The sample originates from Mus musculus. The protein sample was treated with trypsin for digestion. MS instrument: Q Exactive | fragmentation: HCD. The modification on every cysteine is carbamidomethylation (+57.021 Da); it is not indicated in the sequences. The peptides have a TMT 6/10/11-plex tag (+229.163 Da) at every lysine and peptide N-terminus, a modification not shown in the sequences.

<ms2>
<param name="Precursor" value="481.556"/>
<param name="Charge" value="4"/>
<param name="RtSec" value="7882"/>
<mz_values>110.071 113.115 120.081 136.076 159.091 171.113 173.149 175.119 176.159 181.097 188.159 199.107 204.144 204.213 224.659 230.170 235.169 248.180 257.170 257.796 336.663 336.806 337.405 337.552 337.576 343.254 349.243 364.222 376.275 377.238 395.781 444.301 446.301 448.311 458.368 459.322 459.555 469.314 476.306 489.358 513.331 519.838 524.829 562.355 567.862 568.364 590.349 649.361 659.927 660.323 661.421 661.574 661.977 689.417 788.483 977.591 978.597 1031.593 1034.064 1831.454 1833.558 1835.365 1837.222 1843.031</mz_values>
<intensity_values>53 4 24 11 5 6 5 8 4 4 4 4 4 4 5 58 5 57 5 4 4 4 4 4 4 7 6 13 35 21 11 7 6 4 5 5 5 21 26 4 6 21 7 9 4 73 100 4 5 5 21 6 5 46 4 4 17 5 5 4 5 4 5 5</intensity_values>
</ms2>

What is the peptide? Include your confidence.
FVNVVPTFGKK, probability 99%

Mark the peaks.
376.275 is y1, 395.781 is y3²⁺, 469.314 is y4²⁺, 519.838 is y5²⁺, 568.364 is y6²⁺, 377.238 is b1, 476.306 is b2, 590.349 is b3, 689.417 is b4, 788.483 is b5, 349.243 is a1, 448.311 is a2, 562.355 is a3, 661.421 is a4, 171.113 is PT-CO internal, 181.097 is PT-H2O internal, 199.107 is PT internal, 120.081 is immonium F, 230.170 is whole tag